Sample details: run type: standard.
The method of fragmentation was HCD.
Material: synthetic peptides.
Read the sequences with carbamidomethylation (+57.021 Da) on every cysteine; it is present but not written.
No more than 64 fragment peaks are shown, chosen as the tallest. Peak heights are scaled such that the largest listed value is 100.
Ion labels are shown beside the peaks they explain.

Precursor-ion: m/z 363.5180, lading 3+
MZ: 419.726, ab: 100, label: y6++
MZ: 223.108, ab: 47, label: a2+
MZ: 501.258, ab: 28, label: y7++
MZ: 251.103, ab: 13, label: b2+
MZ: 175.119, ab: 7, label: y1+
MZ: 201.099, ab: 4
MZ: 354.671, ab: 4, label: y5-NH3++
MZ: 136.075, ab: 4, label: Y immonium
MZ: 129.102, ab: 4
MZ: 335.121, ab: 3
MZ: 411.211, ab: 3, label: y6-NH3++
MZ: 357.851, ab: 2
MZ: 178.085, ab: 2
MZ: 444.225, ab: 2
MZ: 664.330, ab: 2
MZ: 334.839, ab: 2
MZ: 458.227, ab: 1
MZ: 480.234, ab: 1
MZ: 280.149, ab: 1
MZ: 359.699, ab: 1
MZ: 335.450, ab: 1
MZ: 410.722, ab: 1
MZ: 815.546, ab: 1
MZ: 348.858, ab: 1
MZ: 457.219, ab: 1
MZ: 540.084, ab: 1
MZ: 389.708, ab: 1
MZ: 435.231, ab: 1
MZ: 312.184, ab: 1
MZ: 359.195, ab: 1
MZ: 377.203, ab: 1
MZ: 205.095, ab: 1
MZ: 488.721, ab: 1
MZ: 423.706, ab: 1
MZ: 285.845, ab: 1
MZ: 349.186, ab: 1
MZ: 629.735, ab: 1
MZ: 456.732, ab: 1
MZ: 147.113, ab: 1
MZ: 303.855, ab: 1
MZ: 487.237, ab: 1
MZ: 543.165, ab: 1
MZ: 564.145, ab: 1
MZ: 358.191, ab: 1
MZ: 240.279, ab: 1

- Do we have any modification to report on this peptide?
  No, none.

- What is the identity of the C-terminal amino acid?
  The residue is arginine (R).

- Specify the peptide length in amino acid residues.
  It has 8 residues.

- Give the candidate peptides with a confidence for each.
  SYLPRCHR
Probability: 0.95

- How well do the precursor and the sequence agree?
  That is an error of -2.2 ppm, since the calculated m/z is 363.5188.

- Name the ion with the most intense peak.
  You are looking at y6++ at m/z 419.726, which corresponds to the last 6 residues (LPRCHR), charge 2+.

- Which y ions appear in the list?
  y1, y6 and y7.

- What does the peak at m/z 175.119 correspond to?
  At m/z 175.119 the ion is y1+, which denotes the last residue (R), charge 1+.